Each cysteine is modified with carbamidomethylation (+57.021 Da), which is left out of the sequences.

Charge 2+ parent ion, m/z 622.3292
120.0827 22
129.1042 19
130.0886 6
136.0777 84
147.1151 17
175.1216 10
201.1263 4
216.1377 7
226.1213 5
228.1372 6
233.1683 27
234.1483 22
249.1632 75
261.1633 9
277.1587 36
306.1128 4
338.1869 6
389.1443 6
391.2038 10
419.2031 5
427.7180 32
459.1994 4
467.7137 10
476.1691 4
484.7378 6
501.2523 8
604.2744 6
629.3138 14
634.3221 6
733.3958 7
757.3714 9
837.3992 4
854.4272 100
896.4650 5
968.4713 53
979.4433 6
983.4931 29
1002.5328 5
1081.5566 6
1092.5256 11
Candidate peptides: {"FISYVQTETR": 0.99}
Modified residues: none; Molecular formula: C56H86N14O18; Calculated monoisotopic mass: 1242.6245 Da; Precursor mass error: +15.6 ppm; Intensity explained: 28%; Backbone bonds with an ion: 5 of 9; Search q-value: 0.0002
Identified fragments: Imm-Y at 136.0777 | y8+ at 983.4931 | a2+ at 233.1683 | Imm-F at 120.0827 | y1+ at 175.1216 | b2+ at 261.1633 | y6+ at 733.3958 | y5+ at 634.3221 | y7+ at 896.4650
Further peaks fit a co-eluting peptide: YLNPQQYYR [z=2] - b2+ at 277.1587 | y2+ at 338.1869 | b3+ at 391.2038 | y3+ at 501.2523 | y4+ at 629.3138 | y5+ at 757.3714 | y6+ at 854.4272 | y7+ at 968.4713 | y8+ at 1081.5566

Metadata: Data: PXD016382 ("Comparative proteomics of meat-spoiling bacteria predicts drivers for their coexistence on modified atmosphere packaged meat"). Conditions of this sample: material: bacterial cells; medium: meat simulation medium; time: exponential growth phase. The protease used was trypsin. The mass spectrometer used was Q Exactive HF-X, with HCD as the fragmentation method.